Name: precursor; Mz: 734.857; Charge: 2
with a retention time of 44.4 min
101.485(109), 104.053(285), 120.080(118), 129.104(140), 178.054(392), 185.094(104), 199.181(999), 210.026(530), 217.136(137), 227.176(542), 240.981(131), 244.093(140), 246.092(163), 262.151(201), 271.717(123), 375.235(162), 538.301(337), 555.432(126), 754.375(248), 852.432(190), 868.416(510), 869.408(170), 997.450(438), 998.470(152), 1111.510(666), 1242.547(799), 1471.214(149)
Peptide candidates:
1. LIMNENTDYLSR [0.99]
Modifications: none; Calculated mass: 1467.7028 Da; Backbone bonds with an ion: 8 of 11; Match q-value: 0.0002; Neutral mass: 1467.699 Da; Residues the ladder does not order: T7-D8, S11-R12
Assignments: 104.053 = immonium M; 199.181 = a2; 227.176 = b2; 244.093 = internal NE; 246.092 = internal MN; 262.151 = y2; 375.235 = y3; 538.301 = y4; 754.375 = y6; 868.416 = y7; 997.450 = y8; 1111.510 = y9; 1242.547 = y10

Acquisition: The protein sample was treated with trypsin for digestion. Acquisition: HCD on Q Exactive.